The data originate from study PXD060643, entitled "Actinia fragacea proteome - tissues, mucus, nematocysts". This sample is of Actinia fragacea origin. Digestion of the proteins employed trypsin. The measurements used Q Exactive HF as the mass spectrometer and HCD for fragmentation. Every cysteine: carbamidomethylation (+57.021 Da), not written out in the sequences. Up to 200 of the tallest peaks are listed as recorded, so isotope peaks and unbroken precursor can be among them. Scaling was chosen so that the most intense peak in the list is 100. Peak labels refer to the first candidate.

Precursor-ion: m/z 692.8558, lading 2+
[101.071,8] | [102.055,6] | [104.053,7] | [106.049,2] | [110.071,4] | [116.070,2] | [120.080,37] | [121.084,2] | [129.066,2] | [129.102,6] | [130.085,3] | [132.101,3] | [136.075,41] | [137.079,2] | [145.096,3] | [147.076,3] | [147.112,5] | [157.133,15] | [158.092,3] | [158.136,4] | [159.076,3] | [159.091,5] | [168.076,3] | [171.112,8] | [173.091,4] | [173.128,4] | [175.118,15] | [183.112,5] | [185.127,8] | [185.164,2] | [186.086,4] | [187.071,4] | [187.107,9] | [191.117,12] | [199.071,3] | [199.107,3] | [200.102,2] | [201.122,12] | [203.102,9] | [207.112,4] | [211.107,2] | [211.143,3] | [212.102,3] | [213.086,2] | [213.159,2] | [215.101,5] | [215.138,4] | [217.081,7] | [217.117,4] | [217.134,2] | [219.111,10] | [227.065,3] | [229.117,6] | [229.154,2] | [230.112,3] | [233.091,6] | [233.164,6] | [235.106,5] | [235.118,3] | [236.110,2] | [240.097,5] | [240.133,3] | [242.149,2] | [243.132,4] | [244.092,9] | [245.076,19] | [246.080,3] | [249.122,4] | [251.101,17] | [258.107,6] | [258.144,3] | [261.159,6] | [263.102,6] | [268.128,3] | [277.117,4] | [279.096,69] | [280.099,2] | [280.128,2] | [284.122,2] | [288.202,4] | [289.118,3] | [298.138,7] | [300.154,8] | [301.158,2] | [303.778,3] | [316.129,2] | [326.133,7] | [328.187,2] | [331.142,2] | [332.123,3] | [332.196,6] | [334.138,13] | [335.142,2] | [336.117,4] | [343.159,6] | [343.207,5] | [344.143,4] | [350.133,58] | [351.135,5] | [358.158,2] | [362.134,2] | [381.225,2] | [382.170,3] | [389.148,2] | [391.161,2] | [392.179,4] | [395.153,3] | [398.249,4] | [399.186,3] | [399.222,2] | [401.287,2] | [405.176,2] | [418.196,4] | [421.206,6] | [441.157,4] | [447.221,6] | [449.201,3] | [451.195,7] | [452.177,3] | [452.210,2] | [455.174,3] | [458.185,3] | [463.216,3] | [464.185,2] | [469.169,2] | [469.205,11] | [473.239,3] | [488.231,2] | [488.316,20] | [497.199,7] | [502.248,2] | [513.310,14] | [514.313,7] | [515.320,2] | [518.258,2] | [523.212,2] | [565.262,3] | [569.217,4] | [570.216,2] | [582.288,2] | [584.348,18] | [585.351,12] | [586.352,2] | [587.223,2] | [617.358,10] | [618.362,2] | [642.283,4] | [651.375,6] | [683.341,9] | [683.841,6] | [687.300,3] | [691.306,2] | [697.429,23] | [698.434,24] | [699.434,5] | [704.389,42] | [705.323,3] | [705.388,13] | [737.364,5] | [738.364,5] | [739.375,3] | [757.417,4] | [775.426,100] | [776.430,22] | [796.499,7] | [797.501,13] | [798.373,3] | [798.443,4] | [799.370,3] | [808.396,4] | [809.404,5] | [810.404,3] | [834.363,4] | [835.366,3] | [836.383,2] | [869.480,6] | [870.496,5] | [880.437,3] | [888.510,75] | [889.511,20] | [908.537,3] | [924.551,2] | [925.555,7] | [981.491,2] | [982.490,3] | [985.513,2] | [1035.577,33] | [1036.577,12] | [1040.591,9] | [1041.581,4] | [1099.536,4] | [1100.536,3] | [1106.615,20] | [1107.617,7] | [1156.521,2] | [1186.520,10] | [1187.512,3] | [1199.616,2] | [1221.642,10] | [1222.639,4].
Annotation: 175.118 y1 +R; 288.202 y2 +I; 401.287 y3 +L; 488.316 y4 +S; 617.358 y5 +E; 704.389 y6 +S; 775.426 y7 +A; 888.510 y8 +L; 1035.577 y9 +F; 1106.615 y10 +A; 1221.642 y11 +D; 279.096 b2 +YD; 350.133 b3 +A; 497.199 b4 +F; 158.092 y1-NH3; 757.417 y7-H2O; 870.496 y8-H2O; 332.123 b3-H2O; 251.101 a2; 469.205 a4; 157.133 int. LA-CO; 159.076 int. AS; 173.128 int. SL-CO; 183.112 int. SL-H2O; 185.127 int. LA; 187.071 int. DA; 191.117 int. AF-CO; 199.071 int. SE-H2O; 201.122 int. SL; 217.081 int. SE; 219.111 int. AF; 233.164 int. FL-CO; 261.159 int. FL; 332.196 int. AFL; 334.138 int. DAF; 447.221 int. DAFL; 102.055 imm E; 120.080 imm F; 136.075 imm Y; 121.084 imm F+i; 137.079 imm Y+i; 158.136 int. LA-CO+i; 280.099 b2+i; 335.142 int. DAF+i; 351.135 b3+i; 618.362 y5+i; 705.388 y6+i; 776.430 y7+i; 889.511 y8+i; 1036.577 y9+i; 1107.617 y10+i; 1222.639 y11+i
Candidate: YDAFLASESLIR, probability 99%
Error: -4.6 ppm | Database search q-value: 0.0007 | Protein match: Ribosomal protein (LOC116298102, A0A6P8IAQ9) | Protein positions: 106-117 | Measured neutral mass: 1383.697 Da